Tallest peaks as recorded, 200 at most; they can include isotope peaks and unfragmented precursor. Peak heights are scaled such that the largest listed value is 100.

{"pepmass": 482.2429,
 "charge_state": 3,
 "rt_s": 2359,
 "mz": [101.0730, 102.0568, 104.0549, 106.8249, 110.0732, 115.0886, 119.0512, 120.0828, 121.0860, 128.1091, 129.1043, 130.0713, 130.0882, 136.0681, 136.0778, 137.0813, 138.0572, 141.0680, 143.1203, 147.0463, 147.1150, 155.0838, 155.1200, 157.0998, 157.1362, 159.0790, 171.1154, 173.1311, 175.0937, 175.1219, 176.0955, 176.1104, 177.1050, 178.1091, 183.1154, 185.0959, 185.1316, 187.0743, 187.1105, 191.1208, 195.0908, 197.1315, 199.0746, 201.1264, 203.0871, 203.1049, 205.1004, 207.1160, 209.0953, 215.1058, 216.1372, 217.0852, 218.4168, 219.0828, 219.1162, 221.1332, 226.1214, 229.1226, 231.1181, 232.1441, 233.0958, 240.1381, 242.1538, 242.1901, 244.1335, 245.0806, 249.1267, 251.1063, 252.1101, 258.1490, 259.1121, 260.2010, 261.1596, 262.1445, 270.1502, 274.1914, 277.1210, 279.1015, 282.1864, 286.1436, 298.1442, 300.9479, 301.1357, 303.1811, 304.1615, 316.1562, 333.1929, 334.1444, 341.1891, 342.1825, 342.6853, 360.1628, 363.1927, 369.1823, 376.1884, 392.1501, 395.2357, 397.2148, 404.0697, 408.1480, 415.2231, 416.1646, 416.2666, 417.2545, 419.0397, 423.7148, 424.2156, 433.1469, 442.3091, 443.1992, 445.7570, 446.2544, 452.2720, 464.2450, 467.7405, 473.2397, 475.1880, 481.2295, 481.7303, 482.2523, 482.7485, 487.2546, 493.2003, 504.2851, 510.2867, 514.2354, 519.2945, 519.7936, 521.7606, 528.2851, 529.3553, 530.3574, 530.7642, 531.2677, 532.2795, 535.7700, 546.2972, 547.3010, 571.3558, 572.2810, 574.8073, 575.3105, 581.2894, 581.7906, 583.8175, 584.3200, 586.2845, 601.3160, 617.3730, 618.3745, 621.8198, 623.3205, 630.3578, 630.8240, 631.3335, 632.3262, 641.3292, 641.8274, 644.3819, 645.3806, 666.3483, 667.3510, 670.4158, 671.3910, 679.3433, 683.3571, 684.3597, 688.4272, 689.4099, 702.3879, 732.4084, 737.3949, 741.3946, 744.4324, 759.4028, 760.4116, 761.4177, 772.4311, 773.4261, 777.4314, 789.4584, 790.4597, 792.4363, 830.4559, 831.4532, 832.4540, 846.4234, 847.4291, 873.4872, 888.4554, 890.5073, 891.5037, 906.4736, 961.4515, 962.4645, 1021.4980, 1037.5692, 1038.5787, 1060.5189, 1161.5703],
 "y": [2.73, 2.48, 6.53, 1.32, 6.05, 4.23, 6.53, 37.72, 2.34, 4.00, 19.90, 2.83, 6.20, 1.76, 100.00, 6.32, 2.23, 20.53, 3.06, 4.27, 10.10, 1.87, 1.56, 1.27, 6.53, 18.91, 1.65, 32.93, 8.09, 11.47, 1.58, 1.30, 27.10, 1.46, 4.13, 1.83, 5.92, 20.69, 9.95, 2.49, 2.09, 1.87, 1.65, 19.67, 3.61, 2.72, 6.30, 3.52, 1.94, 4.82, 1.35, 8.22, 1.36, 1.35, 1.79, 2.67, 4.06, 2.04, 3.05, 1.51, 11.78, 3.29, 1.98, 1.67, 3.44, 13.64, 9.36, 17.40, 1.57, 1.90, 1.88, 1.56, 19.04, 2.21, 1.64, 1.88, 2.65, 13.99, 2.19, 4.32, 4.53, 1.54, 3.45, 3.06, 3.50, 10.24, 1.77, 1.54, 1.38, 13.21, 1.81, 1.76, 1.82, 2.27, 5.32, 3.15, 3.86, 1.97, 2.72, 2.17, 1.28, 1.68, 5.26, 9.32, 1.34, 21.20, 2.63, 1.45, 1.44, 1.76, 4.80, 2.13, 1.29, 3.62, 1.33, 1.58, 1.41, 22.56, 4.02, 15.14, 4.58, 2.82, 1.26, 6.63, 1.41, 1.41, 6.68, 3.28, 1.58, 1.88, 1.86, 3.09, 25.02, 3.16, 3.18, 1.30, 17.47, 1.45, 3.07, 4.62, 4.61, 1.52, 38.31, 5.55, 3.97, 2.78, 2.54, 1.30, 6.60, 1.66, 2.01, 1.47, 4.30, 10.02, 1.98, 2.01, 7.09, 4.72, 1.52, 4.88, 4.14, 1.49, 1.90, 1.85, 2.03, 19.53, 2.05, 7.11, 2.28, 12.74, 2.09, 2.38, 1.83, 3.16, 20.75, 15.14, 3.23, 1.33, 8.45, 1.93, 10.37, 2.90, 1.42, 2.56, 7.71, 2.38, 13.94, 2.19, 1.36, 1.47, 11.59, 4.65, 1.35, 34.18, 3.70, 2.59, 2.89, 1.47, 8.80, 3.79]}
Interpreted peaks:
147.12,y1
261.16,y2
376.19,y3
504.29,y4
617.37,y5
789.46,y7
395.24,y7^2
890.51,y8
445.76,y8^2
1037.57,y9
519.29,y9^2
583.82,y10^2
641.33,y11^2
279.10,b2
408.15,b3
129.10,y1-18
130.09,y1-17
244.13,y2-17
487.25,y4-17
772.43,y7-17
873.49,y8-17
510.29,y9-18^2
574.81,y10-18^2
632.33,y11-18^2
251.11,a2
392.15,internal-DEF
493.20,internal-DEFT
102.06,immonium E
120.08,immonium F
136.08,immonium Y
121.09,immonium F+i
137.08,immonium Y+i
252.11,a2+i
446.25,y8^2+i
519.79,y9^2+i
575.31,y10-18^2+i
584.32,y10^2+i
618.37,y5+i
641.83,y11^2+i
790.46,y7+i
891.50,y8+i
1038.58,y9+i
Proposed sequence: YDEFTTALKDNK (99%)
Formula: C64H97N15O23
Precursor error: +12.9 ppm
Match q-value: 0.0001
From protein: ATP-dependent zinc metalloprotease FtsH (ftsH, A0A1D2KGM4)
Stretches of unproven order: T6-A7
Probably co-isolated: ADVTVDYHEIER [z=3] - y1 175.12, b2 187.07, b3 286.14, y3 417.25, y4 546.30, y5 683.36, y6 846.42, y7 961.45, y8 1060.52, y9 1161.57

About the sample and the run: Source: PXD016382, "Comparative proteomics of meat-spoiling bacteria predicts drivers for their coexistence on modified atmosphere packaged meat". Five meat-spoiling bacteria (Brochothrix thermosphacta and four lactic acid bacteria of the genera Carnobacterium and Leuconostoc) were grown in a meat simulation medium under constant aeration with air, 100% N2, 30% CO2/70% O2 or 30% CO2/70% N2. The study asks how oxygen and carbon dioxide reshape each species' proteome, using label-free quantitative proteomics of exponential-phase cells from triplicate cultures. Conditions of this sample: material: bacterial cells; medium: meat simulation medium; time: exponential growth phase. Protein cleavage by trypsin. The peptide ions were fragmented by HCD; the mass spectrometer was Q Exactive HF-X.